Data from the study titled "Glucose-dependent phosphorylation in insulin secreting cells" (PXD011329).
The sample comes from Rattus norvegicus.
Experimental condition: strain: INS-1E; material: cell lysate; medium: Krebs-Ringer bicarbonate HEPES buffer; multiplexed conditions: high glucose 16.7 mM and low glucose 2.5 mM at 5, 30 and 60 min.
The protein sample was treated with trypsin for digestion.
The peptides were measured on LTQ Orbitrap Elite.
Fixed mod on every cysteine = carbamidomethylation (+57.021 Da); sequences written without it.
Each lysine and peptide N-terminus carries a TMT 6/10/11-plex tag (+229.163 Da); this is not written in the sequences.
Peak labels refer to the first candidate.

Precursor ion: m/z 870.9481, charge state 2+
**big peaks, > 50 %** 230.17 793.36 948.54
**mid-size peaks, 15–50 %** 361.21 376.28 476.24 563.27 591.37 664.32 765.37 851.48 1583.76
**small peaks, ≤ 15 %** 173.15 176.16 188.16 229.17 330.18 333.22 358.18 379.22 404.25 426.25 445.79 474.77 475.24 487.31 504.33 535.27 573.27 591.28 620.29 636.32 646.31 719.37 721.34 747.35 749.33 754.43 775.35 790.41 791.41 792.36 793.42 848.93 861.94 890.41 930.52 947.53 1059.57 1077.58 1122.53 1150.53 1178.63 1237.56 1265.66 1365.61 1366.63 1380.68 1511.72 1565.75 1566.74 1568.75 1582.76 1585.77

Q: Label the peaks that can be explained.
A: 376.28 -> y1, 504.33 -> y2, 591.37 -> y3, 754.43 -> y4, 851.48 -> y5, 426.25 -> y5++, 948.54 -> y6, 474.77 -> y6++, 1077.58 -> y7, 1178.63 -> y8, 1265.66 -> y9, 1380.68 -> y10, 361.21 -> b1, 476.24 -> b2, 563.27 -> b3, 664.32 -> b4, 793.36 -> b5, 890.41 -> b6, 1150.53 -> b8, 1237.56 -> b9, 1365.61 -> b10, 487.31 -> y2-NH3, 930.52 -> y6-H2O, 1059.57 -> y7-H2O, 646.31 -> b4-H2O, 775.35 -> b5-H2O, 333.22 -> a1, 535.27 -> a3, 636.32 -> a4, 765.37 -> a5, 1122.53 -> a8, 861.94 -> parent-H2O++, 358.18 -> int. PPY, 573.27 -> int. PPYSQ, 230.17 -> whole tag, 1366.63 -> b10 13C

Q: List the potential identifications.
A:
* MDSTEPPYSQK (prob. 0.99)